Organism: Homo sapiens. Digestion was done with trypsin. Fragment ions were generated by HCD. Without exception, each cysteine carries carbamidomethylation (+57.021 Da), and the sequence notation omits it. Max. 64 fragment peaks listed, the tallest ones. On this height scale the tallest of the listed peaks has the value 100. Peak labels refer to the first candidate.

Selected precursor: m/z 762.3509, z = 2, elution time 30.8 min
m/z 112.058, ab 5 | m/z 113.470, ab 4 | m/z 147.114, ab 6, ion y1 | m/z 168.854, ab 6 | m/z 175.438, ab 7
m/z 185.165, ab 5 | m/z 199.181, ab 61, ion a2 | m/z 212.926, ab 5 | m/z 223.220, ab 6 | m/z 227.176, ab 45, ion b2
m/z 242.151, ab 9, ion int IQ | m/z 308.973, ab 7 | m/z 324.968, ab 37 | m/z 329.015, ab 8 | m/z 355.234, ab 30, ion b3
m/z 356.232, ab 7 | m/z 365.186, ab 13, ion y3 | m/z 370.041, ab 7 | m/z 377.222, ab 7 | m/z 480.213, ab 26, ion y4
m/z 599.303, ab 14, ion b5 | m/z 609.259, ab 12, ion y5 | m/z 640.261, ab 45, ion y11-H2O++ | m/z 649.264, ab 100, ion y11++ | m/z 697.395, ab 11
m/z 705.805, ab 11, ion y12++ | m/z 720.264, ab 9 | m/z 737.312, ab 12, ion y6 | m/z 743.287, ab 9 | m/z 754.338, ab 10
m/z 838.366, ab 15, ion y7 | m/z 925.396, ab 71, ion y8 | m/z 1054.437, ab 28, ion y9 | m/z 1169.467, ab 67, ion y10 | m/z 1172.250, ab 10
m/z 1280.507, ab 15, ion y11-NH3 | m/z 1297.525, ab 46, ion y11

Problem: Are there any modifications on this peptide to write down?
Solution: Yes. To be listed: oxidation on M12.

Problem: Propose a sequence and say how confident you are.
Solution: IIQDESTQEDAM[Oxidation]K
P(correct): 99%

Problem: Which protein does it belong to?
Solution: Zinc finger MYM-type protein 6 (ZMYM6, O95789), residues 661 to 673.